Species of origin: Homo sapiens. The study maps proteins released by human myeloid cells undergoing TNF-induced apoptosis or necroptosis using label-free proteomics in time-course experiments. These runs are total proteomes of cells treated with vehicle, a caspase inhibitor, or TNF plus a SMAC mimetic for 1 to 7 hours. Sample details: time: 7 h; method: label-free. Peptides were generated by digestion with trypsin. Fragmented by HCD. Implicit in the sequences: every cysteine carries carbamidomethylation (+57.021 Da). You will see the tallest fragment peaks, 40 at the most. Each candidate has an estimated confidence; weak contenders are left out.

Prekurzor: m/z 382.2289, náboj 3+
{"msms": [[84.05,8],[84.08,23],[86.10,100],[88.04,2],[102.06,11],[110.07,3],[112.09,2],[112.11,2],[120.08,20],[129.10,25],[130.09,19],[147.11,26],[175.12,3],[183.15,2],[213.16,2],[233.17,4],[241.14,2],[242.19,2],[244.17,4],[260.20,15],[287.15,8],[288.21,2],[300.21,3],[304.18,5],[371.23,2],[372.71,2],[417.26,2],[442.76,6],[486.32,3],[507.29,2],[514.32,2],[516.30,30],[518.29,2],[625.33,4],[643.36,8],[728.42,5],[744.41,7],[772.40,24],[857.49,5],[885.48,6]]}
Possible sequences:
#1 LFRPIEELK: firm, 99%
Mods: none
Elemental formula: C54H89N13O14
Theoretical neutral mass: 1143.6652 Da
Precursor mass error: -0.3 ppm
Matched intensity: 81%
Cleavages seen: 7 of 8
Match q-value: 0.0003
Taxon: Homo sapiens
Neutral mass: 1143.665 Da
Labelled peaks:
* 147.11 = y1
* 260.20 = y2
* 518.29 = y4
* 728.42 = y6
* 442.76 = y7++
* 516.30 = y8++
* 417.26 = b3
* 514.32 = b4
* 885.48 = b7
* 129.10 = y1-H2O
* 130.09 = y1-NH3
* 242.19 = y2-H2O
* 371.23 = y3-H2O
* 507.29 = y8-H2O++
* 233.17 = a2
* 486.32 = a4
* 857.49 = a7
* 304.18 = int. FR
* 84.05 = immonium E-H2O
* 84.08 = immonium K-NH3
* 86.10 = immonium L/I
* 102.06 = immonium E
* 112.09 = immonium R-NH3
* 120.08 = immonium F